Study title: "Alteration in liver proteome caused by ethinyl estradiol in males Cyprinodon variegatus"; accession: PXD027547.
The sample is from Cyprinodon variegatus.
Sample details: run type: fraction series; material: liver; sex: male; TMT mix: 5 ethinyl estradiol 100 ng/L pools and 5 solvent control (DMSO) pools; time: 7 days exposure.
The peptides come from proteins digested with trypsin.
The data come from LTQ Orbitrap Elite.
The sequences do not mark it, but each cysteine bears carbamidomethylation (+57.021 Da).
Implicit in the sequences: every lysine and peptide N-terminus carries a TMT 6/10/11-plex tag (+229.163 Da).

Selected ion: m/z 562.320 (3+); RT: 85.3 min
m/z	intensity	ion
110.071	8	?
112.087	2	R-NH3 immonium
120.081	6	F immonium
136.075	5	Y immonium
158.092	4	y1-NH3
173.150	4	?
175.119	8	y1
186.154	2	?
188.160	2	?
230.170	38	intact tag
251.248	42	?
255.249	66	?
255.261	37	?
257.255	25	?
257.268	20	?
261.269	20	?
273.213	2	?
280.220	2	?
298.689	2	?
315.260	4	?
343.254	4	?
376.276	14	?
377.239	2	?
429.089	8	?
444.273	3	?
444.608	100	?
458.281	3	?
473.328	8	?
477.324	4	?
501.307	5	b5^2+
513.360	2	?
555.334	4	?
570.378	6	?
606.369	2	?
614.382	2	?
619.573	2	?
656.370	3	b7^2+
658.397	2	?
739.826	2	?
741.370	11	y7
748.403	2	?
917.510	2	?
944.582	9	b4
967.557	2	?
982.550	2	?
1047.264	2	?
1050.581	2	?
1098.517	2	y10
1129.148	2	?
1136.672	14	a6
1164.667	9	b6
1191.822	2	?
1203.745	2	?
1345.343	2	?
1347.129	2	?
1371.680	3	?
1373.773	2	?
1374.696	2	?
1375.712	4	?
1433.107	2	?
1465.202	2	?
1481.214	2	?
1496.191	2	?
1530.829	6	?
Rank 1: KLEDGYFAGAR (good)
Mods: only the fixed ones; Formula: C71[13C]8H123N17[15N]2O21; Calculated monoisotopic mass: 1683.9350 Da; Cleavages seen: 6 of 10; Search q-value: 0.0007; Observed mass: 1683.938 Da